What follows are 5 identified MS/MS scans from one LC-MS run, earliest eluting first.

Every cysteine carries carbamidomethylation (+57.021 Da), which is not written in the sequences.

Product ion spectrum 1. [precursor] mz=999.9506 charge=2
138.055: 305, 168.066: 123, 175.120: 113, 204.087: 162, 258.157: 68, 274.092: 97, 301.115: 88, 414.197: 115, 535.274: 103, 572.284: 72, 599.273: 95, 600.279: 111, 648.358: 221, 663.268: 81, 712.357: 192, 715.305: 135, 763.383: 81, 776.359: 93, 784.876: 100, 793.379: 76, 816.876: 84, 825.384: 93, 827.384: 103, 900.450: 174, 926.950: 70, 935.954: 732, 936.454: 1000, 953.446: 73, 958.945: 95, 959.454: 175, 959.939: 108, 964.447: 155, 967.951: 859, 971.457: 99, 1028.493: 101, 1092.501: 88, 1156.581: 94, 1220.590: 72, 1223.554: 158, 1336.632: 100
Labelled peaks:
  175.120 y1
  258.157 y2-CH4SO
  414.197 b4
  572.284 a5
  599.273 y5-CH4SO
  600.279 b5
  663.268 y5
  712.357 y6-CH4SO
  715.305 b6
  776.359 y6
  825.384 b7-H2O
  827.384 y7-CH4SO
  953.446 b8-H2O
  964.447 y8-CH4SO
  967.951 prec-CH4SO^2+
  971.457 b8
  1092.501 y9-CH4SO
  1220.590 y10-CH4SO
  1223.554 b10
  1336.632 b11
Potential peptides:
1) IGDQWDKQHDLGHM[Oxidation]M[Oxidation]R	0.90
Modified residues: oxidation on M14 and oxidation on M15
Formula: C83H127N27O27S2
Calculated mass: 1997.8836 Da
Precursor mass error: +1.5 ppm

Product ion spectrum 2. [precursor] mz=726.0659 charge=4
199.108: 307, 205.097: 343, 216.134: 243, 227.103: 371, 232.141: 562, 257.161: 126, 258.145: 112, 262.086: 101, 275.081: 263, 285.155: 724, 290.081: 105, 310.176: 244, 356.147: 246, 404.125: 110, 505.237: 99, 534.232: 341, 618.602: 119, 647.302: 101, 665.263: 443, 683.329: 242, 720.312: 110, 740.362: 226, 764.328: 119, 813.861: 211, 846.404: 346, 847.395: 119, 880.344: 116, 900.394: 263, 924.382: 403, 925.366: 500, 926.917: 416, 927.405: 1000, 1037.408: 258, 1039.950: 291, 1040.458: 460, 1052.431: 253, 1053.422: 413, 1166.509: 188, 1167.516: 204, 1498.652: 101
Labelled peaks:
  205.097 b2
  310.176 y2
  683.329 y6
  813.861 y13^2+
  846.404 y7
  926.917 y15^2+
  1039.950 y17^2+
  1040.458 y17^2+ M+1
Potential peptides:
1) GFNCESKPEPEETCFDKYTGNTYK	0.90
Modified residues: only the fixed ones
Formula: C125H181N31O45S2
Calculated mass: 2900.2269 Da
Precursor mass error: +2.6 ppm

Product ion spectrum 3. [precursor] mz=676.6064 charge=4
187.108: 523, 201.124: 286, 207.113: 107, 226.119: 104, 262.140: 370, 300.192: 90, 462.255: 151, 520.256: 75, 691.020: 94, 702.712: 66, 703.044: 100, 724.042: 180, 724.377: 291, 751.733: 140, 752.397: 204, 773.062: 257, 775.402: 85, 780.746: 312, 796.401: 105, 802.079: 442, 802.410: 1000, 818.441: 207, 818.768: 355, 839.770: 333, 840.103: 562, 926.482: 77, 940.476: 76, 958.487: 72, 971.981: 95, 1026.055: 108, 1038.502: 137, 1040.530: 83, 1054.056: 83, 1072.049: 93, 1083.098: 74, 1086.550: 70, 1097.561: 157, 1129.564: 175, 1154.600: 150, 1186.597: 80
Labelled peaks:
  187.108 b2
  226.119 internal AGP
  262.140 y2
  300.192 b3
  462.255 y4
  691.020 y18^3+
  724.042 y19^3+
  724.377 y19^3+ M+1
  773.062 y20^3+
  802.079 y21^3+
  802.410 y21^3+ M+1
  818.441 y7-NH3
  839.770 y22^3+
  840.103 y22^3+ M+1
Potential peptides:
1) SVISFVCRPEAGPTNRPM[Oxidation]LISLDK	0.90
Modified residues: oxidation on M18
Formula: C117H195N33O36S2
Calculated mass: 2702.3884 Da
Precursor mass error: +3.0 ppm

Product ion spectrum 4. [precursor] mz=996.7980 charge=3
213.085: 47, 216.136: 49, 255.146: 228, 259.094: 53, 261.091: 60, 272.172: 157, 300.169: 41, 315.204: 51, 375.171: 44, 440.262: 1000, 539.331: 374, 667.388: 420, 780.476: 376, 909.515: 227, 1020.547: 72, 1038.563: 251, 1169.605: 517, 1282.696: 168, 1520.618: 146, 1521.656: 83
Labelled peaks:
  216.136 internal SK
  255.146 y2-NH3
  259.094 internal EE
  261.091 internal ME
  272.172 y2
  300.169 internal WL
  315.204 b3
  440.262 y4
  539.331 y5
  667.388 y6
  780.476 y7
  909.515 y8
  1020.547 y9-H2O
  1038.563 y9
  1169.605 y10
  1282.696 y11
  1520.618 b13
Potential peptides:
1) VSKEEETDENETEWLMEEIQVPAPR	0.90
Modified residues: none
Formula: C127H198N32O49S
Calculated mass: 2987.3706 Da
Precursor mass error: +0.5 ppm

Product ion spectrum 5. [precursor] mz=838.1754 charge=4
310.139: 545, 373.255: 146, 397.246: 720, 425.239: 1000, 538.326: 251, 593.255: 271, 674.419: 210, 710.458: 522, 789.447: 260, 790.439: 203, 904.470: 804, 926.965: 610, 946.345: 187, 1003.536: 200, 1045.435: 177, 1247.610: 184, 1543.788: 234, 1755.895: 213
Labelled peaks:
  310.139 internal PPD
  373.255 y3
  397.246 a4
  425.239 b4
  538.326 b5
  593.255 internal PDAPPD
  674.419 y6
  789.447 y7
  904.470 y8
  926.965 y17^2+
  1003.536 y9
  1543.788 y14
  1755.895 y16
Potential peptides:
1) [Gln->pyro-Glu]-QSLILSTSQTTAPDAPPDPTVDQVDDTSIVVR	0.90
Modified residues: cyclisation to pyroglutamate on the N-terminus
Formula: C143H233N37O55
Calculated mass: 3348.6573 Da
Precursor mass error: +4.5 ppm

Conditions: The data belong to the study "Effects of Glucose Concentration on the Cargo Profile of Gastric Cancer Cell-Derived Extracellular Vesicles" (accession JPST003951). The sample material stems from Mus musculus. Conditions of this sample: strain: GAN-KP gastric cancer cells; material: extracellular vesicles from conditioned medium. For digestion, trypsin was used. The instrument used was Q Exactive.